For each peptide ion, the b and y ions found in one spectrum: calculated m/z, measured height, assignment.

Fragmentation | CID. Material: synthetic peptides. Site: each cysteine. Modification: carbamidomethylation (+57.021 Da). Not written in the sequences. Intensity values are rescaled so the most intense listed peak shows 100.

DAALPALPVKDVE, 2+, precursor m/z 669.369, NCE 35
[247.129, 1] = y2
[258.108, 14] = b3
[343.690, 9] = y6 2+
[371.193, 24] = b4
[468.245, 2] = b5
[484.277, 6] = y9 2+
[488.795, 1] = b10 2+
[490.251, 5] = y4
[539.282, 12] = b6
[540.819, 6] = y10 2+
[546.308, 19] = b11 2+
[576.337, 2] = y11 2+
[589.319, 2] = y5
[595.843, 50] = b12 2+
[611.856, 5] = y12 2+
[652.366, 31] = b7
[686.372, 25] = y6
[799.456, 5] = y7
[848.488, 4] = b9
[870.493, 1] = y8
[967.546, 100] = y9
[976.583, 2] = b10
[1080.630, 2] = y10
[1091.609, 9] = b11
[1190.678, 12] = b12

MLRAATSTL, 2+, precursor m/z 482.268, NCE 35
[233.150, 45] = y2
[245.132, 14] = b2
[320.182, 21] = y3
[322.681, 4] = b6 2+
[360.206, 4] = y7 2+
[366.197, 5] = b7 2+
[401.233, 29] = b3
[416.721, 80] = b8 2+
[421.229, 27] = y4
[472.270, 5] = b4
[492.266, 2] = y5
[543.307, 64] = b5
[563.304, 16] = y6
[644.355, 79] = b6
[719.405, 39] = y7
[731.387, 73] = b7
[832.489, 100] = y8

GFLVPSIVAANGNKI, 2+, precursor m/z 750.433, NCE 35
[318.181, 35] = b3
[344.193, 1] = y7 2+
[417.250, 33] = b4
[431.261, 4] = y4
[514.302, 1] = b5
[542.311, 18] = y11 2+
[545.304, 10] = y5
[591.846, 7] = y12 2+
[601.334, 7] = b6
[616.341, 7] = y6
[648.388, 5] = y13 2+
[684.885, 35] = b14 2+
[687.378, 24] = y7
[714.419, 20] = b7
[721.922, 6] = y14 2+
[786.447, 8] = y8
[813.487, 11] = b8
[884.524, 5] = b9
[899.531, 1] = y9
[955.561, 8] = b10
[986.563, 1] = y10
[1069.604, 4] = b11
[1083.616, 100] = y11
[1182.684, 5] = y12
[1240.668, 2] = b13

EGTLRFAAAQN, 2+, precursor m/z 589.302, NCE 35
[187.071, 4] = b2
[261.119, 18] = y2
[279.156, 4] = b5 2+
[288.119, 13] = b3
[332.156, 22] = y3
[352.690, 4] = b6 2+
[388.208, 10] = b7 2+
[389.204, 6] = y7 2+
[401.203, 11] = b4
[403.194, 25] = y4
[423.727, 4] = b8 2+
[445.746, 6] = y8 2+
[459.246, 16] = b9 2+
[474.231, 26] = y5
[496.270, 13] = y9 2+
[523.275, 100] = b10 2+
[524.780, 41] = y10 2+
[557.304, 59] = b5
[621.299, 11] = y6
[704.373, 9] = b6
[775.410, 25] = b7
[777.400, 11] = y7
[846.447, 31] = b8
[890.484, 10] = y8
[917.484, 26] = b9
[991.532, 2] = y9
[1045.542, 15] = b10